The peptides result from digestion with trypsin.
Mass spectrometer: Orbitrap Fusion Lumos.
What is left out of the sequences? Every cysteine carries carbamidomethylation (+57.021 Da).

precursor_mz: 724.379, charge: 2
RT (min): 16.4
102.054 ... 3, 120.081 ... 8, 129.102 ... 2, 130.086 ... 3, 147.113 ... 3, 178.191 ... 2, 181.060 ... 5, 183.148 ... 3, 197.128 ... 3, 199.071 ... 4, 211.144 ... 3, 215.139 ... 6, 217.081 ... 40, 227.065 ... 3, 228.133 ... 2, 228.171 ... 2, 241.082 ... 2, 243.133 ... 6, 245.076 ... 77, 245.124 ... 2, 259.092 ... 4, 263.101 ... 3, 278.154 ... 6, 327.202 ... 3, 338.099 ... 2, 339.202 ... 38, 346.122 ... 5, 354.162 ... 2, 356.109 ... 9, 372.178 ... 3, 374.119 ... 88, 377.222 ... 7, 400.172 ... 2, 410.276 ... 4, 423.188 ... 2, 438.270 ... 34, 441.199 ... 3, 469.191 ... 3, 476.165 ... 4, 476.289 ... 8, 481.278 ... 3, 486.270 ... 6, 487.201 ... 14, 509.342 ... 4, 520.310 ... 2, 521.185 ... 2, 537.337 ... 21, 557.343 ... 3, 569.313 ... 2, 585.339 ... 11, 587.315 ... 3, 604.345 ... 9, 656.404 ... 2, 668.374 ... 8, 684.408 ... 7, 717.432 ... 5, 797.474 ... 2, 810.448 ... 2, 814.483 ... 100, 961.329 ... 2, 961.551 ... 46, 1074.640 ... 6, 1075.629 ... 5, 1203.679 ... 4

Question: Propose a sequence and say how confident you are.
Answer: DEELFPLQVVMK
Est. probability: 0.99

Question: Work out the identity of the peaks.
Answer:
- imm. E, 102.054
- imm. F, 120.081
- y1-H2O, 129.102
- y1-NH3, 130.086
- y1, 147.113
- internal-PL-CO, 183.148
- internal-PL, 211.144
- internal-EL-CO, 215.139
- a2, 217.081
- b2-H2O, 227.065
- internal-QV, 228.133
- internal-EE-H2O, 241.082
- internal-EL, 243.133
- b2, 245.076
- internal-EE, 259.092
- y2, 278.154
- internal-QVV, 327.202
- internal-PLQ, 339.202
- a3, 346.122
- b3-H2O, 356.109
- internal-EEL, 372.178
- b3, 374.119
- y3, 377.222
- internal-PLQV, 438.270
- b4-H2O, 469.191
- y4, 476.289
- y8²⁺, 481.278
- internal-FPLQ, 486.270
- b4, 487.201
- internal-PLQVV, 537.337
- y5-NH3, 587.315
- y5, 604.345
- internal-PLQVVM, 668.374
- y6, 717.432
- y7, 814.483
- y8, 961.551
- y9, 1074.640
- y10, 1203.679

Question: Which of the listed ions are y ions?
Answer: y1, y2, y3, y4, y5, y6, y7, y8, y9 and y10.

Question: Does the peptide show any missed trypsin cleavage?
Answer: No site was missed.

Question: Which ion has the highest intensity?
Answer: At m/z 814.483: y7, corresponding to the last 7 residues (PLQVVMK), charge 1+.